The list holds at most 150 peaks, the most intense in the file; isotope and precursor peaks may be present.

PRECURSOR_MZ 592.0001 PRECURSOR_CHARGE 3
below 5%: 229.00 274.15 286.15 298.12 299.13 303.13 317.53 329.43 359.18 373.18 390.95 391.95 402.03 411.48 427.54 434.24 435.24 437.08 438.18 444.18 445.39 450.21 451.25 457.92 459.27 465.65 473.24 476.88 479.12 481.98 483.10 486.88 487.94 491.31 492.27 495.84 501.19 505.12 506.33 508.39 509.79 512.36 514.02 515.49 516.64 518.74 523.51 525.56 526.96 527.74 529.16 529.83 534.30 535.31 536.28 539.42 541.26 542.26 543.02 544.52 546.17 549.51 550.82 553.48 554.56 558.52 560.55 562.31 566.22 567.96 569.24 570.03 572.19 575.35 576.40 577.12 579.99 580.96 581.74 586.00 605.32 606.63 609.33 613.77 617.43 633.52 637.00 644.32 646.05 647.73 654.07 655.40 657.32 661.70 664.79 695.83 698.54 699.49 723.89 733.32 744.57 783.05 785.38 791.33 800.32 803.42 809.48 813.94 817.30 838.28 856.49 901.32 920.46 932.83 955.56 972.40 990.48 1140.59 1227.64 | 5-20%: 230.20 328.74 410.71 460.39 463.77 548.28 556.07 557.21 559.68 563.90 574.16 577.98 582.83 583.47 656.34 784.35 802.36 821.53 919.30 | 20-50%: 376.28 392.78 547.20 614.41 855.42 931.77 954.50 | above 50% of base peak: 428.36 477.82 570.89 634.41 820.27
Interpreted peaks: y4 at 547.20, y4^2 at 274.15, y5 +S at 634.41, y6 +W at 820.27, y6^2 at 410.71, y7 +V at 919.30, y7^2 at 460.39, y8 +A at 990.48, y8^2 at 495.84, y9^2 +Q at 559.68, b3 +(+229.16)-VDI at 557.21, b4 +V at 656.34, b4^2 at 328.74, b5 +Q at 784.35, b5^2 at 392.78, b6 +A at 855.42, b6^2 at 428.36, b7 +V at 954.50, b7^2 at 477.82, b8^2 +W at 570.89, b9^2 +S at 614.41, b12^2 +PFQ at 800.32, y4 13C at 548.28, b4 13C at 657.32, b5 13C at 785.38, b6 13C at 856.49, y7 13C at 920.46, b7 13C at 955.56
Peptide: (+229.16)-VDIVQAVWSPFQR
P(correct): 99%
Modifications: a TMT 6/10/11-plex tag on the N-terminus
Monoisotopic mass: 1772.9776 Da
Precursor error: +0.5 ppm
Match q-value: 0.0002
Protein: Vitamin K-dependent gamma-carboxylase (Ggcx, Q9QYC7)
Stretches of unproven order: V1-I3, P10-Q12

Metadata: The analysed material came from Mus musculus. Sample details: material: liver; strain: Collaborative Cross inbred strains (mixed); mixed: 10 Collaborative Cross mice of both sexes plus pooled reference channel. Digest: trypsin. Acquired on Orbitrap Fusion Lumos with CID. Fragment masses are of low resolution, good to about 0.5 m/z.